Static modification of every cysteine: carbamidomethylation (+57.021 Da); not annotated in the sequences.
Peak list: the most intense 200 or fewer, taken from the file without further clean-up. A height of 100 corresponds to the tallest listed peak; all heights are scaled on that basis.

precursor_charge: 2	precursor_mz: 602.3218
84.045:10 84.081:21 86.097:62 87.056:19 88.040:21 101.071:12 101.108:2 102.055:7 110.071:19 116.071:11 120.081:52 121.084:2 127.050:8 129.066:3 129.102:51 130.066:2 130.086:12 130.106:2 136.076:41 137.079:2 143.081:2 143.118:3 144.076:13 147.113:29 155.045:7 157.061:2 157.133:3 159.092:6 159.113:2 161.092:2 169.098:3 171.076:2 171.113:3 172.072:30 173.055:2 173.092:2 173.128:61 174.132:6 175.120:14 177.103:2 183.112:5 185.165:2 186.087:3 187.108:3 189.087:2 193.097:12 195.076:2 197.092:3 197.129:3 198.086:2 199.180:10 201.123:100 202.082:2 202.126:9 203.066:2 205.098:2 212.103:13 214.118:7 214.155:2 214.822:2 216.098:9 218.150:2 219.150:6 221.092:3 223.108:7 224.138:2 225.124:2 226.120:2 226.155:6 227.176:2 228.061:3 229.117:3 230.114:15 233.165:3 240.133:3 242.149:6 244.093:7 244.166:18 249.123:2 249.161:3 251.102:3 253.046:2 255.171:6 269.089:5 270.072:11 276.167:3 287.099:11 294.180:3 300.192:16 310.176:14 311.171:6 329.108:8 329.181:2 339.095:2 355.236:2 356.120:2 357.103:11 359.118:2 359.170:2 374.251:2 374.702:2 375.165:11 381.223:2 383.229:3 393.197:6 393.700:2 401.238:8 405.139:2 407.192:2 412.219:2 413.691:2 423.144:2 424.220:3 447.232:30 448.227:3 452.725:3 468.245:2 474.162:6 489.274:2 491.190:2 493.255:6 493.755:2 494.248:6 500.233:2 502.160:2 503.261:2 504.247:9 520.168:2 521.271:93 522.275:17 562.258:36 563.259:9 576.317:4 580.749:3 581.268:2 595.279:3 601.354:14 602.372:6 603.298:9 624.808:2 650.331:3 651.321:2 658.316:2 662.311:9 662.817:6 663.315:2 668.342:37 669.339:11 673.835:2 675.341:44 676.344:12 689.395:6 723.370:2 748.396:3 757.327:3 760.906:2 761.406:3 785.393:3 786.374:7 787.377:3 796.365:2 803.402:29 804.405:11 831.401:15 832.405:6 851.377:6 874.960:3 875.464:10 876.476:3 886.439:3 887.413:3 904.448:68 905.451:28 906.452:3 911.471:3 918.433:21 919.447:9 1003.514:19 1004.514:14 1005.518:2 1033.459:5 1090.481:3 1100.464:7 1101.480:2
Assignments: 84.045: immonium Q-NH3; 86.097: immonium L/I; 87.056: immonium N; 88.040: immonium D; 101.071: immonium Q; 173.128: a2; 174.132: a2 isotope; 175.120: y1; 183.112: b2-H2O; 201.123: b2; 202.126: b2 isotope; 276.167: y2; 287.099: int. DGN; 300.192: b3; 311.171: int. VTQ-H2O; 329.181: int. VTQ; 383.229: b4-H2O; 393.197: y7-H2O^2; 393.700: y7-H2O^2 isotope; 401.238: b4; 447.232: y4; 452.725: y8^2; 493.255: y9-H2O^2; 493.755: y9-H2O^2 isotope; 562.258: y5; 563.259: y5 isotope; 658.316: y6-NH3; 675.341: y6; 676.344: y6 isotope; 785.393: y7-H2O; 786.374: y7-NH3; 787.377: y7-NH3 isotope; 803.402: y7; 804.405: y7 isotope; 886.439: y8-H2O; 887.413: y8-NH3; 904.448: y8; 905.451: y8 isotope; 906.452: y8 2nd isotope; 1003.514: y9; 1004.514: y9 isotope; 1005.518: y9 2nd isotope
Possible peptides:
* SLVTQLDGNTR: 99%
Matched intensity: 42%
Source protein: Laminin subunit alpha (A0A7M7Q8R6)
Residues: 1291-1301
Precursor neutral mass: 1202.629 Da
Order taken from the database: S1-L2, G8-N9

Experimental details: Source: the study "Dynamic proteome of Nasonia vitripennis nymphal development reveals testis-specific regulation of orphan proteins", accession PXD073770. In terms of species, the sample is from Nasonia vitripennis. Digest: trypsin. Spectra were acquired on Q Exactive HF.